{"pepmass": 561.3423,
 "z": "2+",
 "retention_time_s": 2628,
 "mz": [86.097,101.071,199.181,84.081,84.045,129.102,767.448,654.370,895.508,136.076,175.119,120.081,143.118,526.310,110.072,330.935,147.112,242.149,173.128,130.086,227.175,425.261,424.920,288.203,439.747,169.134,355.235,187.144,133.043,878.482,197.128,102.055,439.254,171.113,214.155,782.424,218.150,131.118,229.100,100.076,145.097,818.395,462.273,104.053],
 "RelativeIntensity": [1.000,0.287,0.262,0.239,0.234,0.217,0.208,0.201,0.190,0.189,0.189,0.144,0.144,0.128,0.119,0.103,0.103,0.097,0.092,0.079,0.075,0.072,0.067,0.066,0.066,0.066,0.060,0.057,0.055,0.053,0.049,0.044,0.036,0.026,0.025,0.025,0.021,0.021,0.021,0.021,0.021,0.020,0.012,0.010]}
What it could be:
- LLQLQTHRI (confidence 99%)
Chemical formula: C50H88N16O13
Calculated monoisotopic mass: 1120.6717 Da
Precursor mass error: -1.5 ppm
Share of listed intensity explained: 61%
Bond coverage: 6 of 8
Observed mass: 1120.670 Da
Residues whose order the peaks leave open: R8-I9
Assignments: 84.045: immonium Q-NH3, 86.097: immonium L/I, 101.071: immonium Q, 110.072: immonium H, 199.181: a2, 214.155: LQ-CO internal, 227.175: b2, 242.149: LQ internal, 288.203: y2, 355.235: b3, 425.261: y3, 439.254: y7-H2O^2+, 439.747: y7-NH3^2+, 526.310: y4, 654.370: y5, 767.448: y6, 878.482: y7-NH3, 895.508: y7

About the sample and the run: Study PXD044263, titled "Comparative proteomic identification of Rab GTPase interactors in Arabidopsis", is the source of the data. Sampled organism(s): Arabidopsis thaliana. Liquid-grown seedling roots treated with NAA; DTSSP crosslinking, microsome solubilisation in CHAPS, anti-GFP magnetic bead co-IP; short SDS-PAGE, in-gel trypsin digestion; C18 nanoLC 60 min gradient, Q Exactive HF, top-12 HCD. Conditions of this sample: strain: Col-0; material: roots; treatment: naphthyl acetic acid; dose: 5 µM; time: 3 days after treatment (17 days growth); medium: 0.3x Murashige and Skoog, 1% sucrose, liquid; extract: anti-GFP co-immunoprecipitation of crosslinked microsomes. Digestion enzyme: trypsin.